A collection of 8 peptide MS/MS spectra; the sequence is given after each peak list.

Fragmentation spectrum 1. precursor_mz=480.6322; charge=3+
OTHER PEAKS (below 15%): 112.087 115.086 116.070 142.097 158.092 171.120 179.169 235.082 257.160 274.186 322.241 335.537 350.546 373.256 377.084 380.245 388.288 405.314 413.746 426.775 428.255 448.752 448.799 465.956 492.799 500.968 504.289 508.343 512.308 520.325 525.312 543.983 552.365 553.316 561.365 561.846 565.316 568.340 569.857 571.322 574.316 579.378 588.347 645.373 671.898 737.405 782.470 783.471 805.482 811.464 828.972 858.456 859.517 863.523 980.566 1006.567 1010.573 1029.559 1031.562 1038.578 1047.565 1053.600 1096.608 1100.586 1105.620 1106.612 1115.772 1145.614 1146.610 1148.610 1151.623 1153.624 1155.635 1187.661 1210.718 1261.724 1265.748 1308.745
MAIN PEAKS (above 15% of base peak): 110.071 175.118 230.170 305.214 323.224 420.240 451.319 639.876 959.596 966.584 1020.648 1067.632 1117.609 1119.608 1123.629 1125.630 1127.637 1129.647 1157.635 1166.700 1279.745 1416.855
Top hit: (+304.21)-DK(+304.21)NTVVR
Confidence: 99%
Annotation:
  112.09 immonium R-NH3
  158.09 y1-NH3
  175.12 y1
  257.16 y2-NH3
  274.19 y2
  305.21 cleaved tag
  373.26 y3
  420.24 b1
  426.78 b2²⁺
  525.31 b4-H2O²⁺
  571.32 y5-NH3
  588.35 y5
  966.58 b3
  1020.65 y6
  1067.63 b4
  1166.70 b5

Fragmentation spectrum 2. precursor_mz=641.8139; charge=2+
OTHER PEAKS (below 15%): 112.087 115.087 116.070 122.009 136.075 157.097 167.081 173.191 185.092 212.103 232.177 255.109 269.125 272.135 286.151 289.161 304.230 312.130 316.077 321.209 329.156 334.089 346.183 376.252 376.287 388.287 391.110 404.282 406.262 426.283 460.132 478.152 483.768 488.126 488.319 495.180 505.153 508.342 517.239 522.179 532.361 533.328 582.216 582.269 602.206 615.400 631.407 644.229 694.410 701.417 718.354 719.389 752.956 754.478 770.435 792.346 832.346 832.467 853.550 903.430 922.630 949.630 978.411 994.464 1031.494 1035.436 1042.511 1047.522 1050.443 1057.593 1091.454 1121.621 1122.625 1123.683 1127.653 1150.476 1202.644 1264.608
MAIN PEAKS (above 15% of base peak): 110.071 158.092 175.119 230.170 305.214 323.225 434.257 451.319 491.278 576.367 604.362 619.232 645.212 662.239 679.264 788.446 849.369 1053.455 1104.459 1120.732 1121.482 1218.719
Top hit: [+304.2071]-EGLPSC[+45.9877]GNR
Confidence: 90%
Annotation:
  112.09 immonium R-NH3
  157.10 internal PS-CO
  158.09 y1-NH3
  167.08 internal PS-H2O
  175.12 y1
  185.09 internal PS
  272.14 y2-NH3
  289.16 y2
  305.21 cleaved tag
  316.08 internal PSC[+45.9877]-H2O
  329.16 y3-NH3
  334.09 internal PSC[+45.9877]
  346.18 y3
  391.11 internal PSC[+45.9877]G
  406.26 a1
  434.26 b1
  478.15 y4-NH3
  491.28 b2
  495.18 y4
  505.15 internal PSC[+45.9877]GN
  576.37 a3
  582.22 y5
  604.36 b3
  662.24 y6-NH3
  679.26 y6
  701.42 b4
  770.44 b5-H2O
  788.45 b5
  792.35 y7
  832.35 y8-NH3
  849.37 y8
  994.46 b7

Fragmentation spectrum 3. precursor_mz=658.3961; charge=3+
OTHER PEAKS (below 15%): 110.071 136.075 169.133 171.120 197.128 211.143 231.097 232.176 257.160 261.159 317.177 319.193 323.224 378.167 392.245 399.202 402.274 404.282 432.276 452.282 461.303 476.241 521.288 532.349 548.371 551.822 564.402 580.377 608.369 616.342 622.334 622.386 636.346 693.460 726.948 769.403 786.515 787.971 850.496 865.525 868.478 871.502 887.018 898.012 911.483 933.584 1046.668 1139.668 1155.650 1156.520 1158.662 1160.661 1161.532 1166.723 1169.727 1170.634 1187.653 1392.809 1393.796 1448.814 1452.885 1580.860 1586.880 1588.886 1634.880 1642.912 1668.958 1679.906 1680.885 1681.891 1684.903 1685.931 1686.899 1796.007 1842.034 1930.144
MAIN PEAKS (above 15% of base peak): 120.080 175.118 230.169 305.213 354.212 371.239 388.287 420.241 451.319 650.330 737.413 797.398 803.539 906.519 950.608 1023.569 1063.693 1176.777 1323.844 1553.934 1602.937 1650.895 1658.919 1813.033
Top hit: (+304.21)-DTEFILFK(+304.21)PVR
Confidence: 99%
Annotation:
  120.08 immonium F
  169.13 internal PV-CO
  175.12 y1
  197.13 internal PV
  231.10 internal TE
  257.16 y2-NH3
  261.16 internal FI
  305.21 cleaved tag
  354.21 y3-NH3
  371.24 y3
  378.17 internal TEF
  392.25 a1
  402.27 y4²⁺
  420.24 b1
  521.29 b2
  532.35 y6²⁺
  580.38 y7-NH3²⁺
  622.33 a3
  650.33 b3
  693.46 internal LFK(+304.21)
  726.95 y9²⁺
  769.40 a4
  786.52 y4-NH3
  797.40 b4
  803.54 y4
  850.50 b9²⁺
  933.58 y5-NH3
  950.61 y5
  1023.57 b6
  1046.67 y6-NH3
  1063.69 y6
  1170.63 b7
  1176.78 y7
  1323.84 y8
  1452.89 y9
  1553.93 y10
  1602.94 b8

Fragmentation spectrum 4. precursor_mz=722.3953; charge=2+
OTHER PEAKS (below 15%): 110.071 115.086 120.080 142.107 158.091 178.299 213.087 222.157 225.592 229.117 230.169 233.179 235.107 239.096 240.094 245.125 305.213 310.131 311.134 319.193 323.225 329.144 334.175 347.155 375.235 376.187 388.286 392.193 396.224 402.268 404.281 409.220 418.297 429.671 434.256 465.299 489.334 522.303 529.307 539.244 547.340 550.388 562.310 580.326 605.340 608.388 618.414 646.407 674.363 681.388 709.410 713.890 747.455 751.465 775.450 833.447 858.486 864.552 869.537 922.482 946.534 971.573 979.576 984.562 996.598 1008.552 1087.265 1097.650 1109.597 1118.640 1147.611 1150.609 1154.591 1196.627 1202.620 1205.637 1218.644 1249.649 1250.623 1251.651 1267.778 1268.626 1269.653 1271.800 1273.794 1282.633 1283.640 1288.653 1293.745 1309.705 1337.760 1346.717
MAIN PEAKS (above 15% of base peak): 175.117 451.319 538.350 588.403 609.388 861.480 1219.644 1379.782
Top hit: (+304.21)-EIVEM(+15.99)LFSR
Confidence: 90%
Annotation:
  120.08 immonium F
  158.09 y1-NH3
  175.12 y1
  245.13 y2-NH3
  305.21 cleaved tag
  392.19 y3-NH3
  409.22 y3
  434.26 b1
  522.30 y4
  547.34 b2
  605.34 y5-CH4SO
  618.41 a3
  646.41 b3
  747.46 a4
  775.45 b4
  833.45 y7-CH4SO
  858.49 b5-CH4SO
  922.48 b5
  946.53 y8-CH4SO
  971.57 b6-CH4SO
  1118.64 b7-CH4SO
  1251.65 b8-H2O

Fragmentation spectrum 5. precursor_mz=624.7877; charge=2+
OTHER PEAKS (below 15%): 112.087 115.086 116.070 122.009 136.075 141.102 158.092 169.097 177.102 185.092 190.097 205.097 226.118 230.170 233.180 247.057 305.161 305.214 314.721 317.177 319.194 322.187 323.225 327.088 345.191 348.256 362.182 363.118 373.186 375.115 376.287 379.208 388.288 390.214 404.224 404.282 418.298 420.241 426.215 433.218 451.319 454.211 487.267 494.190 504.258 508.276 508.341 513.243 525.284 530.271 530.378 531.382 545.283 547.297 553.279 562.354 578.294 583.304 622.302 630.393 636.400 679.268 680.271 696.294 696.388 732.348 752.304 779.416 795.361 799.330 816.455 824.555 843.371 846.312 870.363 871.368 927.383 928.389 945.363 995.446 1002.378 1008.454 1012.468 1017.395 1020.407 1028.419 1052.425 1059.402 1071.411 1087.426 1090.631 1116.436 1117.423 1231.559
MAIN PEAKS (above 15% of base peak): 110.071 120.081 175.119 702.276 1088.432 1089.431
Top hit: [+304.2071]-C[+45.9877]VC[+45.9877]PAGFR
Confidence: 90%
Annotation:
  112.09 immonium R-NH3
  120.08 immonium F
  158.09 y1-NH3
  175.12 y1
  226.12 internal PAG
  305.16 y2-NH3
  305.21 cleaved tag
  322.19 y2
  362.18 y3-NH3
  373.19 internal PAGF
  375.12 internal C[+45.9877]PAG
  379.21 y3
  426.22 a1
  433.22 y4-NH3
  454.21 b1
  525.28 a2
  530.27 y5-NH3
  547.30 y5
  553.28 b2
  679.27 y6-NH3
  696.29 y6
  702.28 b3
  795.36 y7
  799.33 b4
  870.36 b5
  927.38 b6

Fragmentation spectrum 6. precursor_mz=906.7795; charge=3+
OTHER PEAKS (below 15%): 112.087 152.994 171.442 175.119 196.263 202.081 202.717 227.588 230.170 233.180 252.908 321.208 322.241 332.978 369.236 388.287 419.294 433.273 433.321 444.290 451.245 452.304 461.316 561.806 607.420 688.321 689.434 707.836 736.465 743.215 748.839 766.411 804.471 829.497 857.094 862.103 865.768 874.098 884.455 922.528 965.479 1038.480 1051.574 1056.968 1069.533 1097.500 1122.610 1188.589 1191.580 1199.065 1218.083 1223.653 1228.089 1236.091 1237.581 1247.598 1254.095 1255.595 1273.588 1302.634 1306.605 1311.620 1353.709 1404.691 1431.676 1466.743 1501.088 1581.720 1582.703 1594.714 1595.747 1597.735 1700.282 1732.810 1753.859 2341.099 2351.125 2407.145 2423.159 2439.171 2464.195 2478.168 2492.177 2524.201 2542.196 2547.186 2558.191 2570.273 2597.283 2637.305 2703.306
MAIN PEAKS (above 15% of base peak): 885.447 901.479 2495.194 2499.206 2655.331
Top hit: (+304.21)-RM(+15.99)QNDSAENETAEGEEK(+304.21)R
Confidence: 90%
Annotation:
  112.09 immonium R-NH3
  175.12 y1
  433.32 a1
  461.32 b1
  561.81 y7²⁺
  607.42 y2
  736.47 y3
  885.45 precursor-CH4SO³⁺
  901.48 b5-CH4SO
  922.53 y5
  965.48 b5
  1051.57 y6
  1122.61 y7
  1188.59 b8-CH4SO
  1223.65 y8
  1302.63 b9-CH4SO
  1431.68 b10-CH4SO
  1466.74 y10
  1732.81 b13-CH4SO
  1753.86 y13

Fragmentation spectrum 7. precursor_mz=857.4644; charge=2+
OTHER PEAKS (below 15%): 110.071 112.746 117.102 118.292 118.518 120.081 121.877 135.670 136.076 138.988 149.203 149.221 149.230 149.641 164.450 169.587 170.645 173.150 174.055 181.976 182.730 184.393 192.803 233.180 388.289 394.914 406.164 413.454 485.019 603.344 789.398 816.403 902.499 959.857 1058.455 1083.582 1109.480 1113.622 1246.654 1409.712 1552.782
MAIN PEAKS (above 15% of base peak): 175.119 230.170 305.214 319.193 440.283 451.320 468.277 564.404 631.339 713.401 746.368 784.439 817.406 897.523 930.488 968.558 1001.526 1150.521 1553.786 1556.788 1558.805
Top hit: [+304.2071]-YYDAIAC[+45.9877]LK[+304.2071]
Confidence: 90%
Annotation:
  136.08 immonium Y
  305.21 cleaved tag
  440.28 a1
  451.32 y1
  468.28 b1
  564.40 y2
  603.34 a2
  631.34 b2
  713.40 y3
  746.37 b3
  784.44 y4
  817.41 b4
  897.52 y5
  902.50 a5
  930.49 b5
  968.56 y6
  1001.53 b6
  1083.58 y7
  1150.52 b7
  1246.65 y8

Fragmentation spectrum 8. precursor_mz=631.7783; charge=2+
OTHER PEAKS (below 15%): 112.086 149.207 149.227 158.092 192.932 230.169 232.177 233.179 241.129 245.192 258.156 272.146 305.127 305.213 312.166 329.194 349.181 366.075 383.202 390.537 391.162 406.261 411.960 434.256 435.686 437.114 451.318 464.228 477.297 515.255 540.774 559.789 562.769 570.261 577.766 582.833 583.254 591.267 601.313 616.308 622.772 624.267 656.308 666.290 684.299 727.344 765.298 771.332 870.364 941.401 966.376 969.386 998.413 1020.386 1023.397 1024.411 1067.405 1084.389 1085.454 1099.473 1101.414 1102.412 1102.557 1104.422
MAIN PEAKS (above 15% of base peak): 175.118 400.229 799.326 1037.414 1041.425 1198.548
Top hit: [+304.2071]-EC[+45.9877]TDAAM[+15.9949]R
Confidence: 90%
Annotation:
  112.09 immonium R-NH3
  158.09 y1-NH3
  175.12 y1
  258.16 y2-CH4SO
  305.13 y2-NH3
  305.21 cleaved tag
  329.19 y3-CH4SO
  400.23 y4-CH4SO
  406.26 a1
  434.26 b1
  437.11 internal C[+45.9877]TDA
  464.23 y4
  515.26 y5-CH4SO
  583.25 b2
  616.31 y6-CH4SO
  622.77 precursor-H2O²⁺
  656.31 a3
  666.29 b3-H2O
  684.30 b3
  765.30 y7-CH4SO
  771.33 a4
  799.33 b4
  870.36 b5
  941.40 b6

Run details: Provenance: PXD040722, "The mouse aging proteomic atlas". Sample species: Mus musculus. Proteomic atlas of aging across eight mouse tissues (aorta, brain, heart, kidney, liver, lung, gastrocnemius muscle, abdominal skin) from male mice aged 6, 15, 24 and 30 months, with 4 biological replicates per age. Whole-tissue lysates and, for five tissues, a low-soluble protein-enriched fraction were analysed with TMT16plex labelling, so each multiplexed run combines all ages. Digestion of the proteins employed trypsin. Spectra from Orbitrap Fusion Lumos.